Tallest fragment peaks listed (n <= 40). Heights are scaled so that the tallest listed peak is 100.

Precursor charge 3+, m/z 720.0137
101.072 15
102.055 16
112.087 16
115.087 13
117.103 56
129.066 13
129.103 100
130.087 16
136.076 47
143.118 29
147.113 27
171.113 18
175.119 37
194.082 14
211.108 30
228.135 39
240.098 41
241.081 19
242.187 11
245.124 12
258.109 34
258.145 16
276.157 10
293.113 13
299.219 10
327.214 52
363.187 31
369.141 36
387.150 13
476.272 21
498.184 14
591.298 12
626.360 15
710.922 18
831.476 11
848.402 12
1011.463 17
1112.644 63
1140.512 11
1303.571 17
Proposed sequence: VQEQELKYEYEQDLSEK (confident)
PTMs: none; Bonds covered: 10 of 16; Protein: MICOS complex subunit MIC60 (IMMT, A0ABI7VZU1); Position in protein: 499-515
Annotation:
101.072,immonium Q
102.055,immonium E
129.103,y1-H2O+
130.087,y1-NH3+
136.076,immonium Y
147.113,y1+
211.108,b2-NH3+
228.135,b2+
258.145,y2-H2O+
276.157,y2+
363.187,y3+
369.141,int EQE-H2O
387.150,int EQE
476.272,y4+
591.298,y5+
848.402,y7+
1011.463,y8+
1140.512,y9+
1303.571,y10+

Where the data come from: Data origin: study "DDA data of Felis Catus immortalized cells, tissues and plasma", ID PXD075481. The sample derives from Felis catus. Experimental condition: material: brain tissue; health: healthy. For digestion, trypsin was used. Fragment spectra were generated by HCD and measured on Q Exactive HF.